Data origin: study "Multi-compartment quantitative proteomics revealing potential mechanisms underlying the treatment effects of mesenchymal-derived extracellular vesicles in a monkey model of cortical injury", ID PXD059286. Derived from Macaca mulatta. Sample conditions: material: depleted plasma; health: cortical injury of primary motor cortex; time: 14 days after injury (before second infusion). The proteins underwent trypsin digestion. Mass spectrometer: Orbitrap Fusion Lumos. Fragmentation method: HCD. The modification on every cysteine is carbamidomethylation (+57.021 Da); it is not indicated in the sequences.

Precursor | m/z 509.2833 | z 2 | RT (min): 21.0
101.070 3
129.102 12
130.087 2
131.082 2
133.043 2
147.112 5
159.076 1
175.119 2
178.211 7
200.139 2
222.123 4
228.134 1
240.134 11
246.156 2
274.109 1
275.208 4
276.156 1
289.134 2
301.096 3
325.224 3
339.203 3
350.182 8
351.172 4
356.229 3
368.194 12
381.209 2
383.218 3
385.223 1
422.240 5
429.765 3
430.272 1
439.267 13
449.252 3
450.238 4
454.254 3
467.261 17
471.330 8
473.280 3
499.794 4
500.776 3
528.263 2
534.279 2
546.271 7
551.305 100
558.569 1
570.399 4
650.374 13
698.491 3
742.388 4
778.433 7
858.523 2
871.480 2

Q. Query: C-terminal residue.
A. Arginine (R).

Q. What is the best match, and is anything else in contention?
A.
  [-17.0265]-QKQVPAHAR (0.99)

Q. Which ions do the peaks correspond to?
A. {"551.31": "y5", "467.26": "b4", "650.37": "y6", "439.27": "a4", "368.19": "b3", "240.13": "b2", "350.18": "b3-H2O", "778.43": "y7", "222.12": "b2-H2O", "450.24": "b4-NH3", "101.07": "Imm-Q", "454.25": "y4", "383.22": "y3", "449.25": "b4-H2O", "356.23": "int. KQV", "381.21": "y7-NH3²⁺", "200.14": "int. QV-CO", "534.28": "y5-NH3", "246.16": "y2", "175.12": "y1", "228.13": "int. QV", "276.16": "y5²⁺"}
Likely also present: ASCKVPVKK (2+, m/z 508.80): y1 147.11, b2 159.08, y2 275.21, y4 471.33, b5 546.27, y5 570.40, y6 698.49, b7 742.39, y7 858.52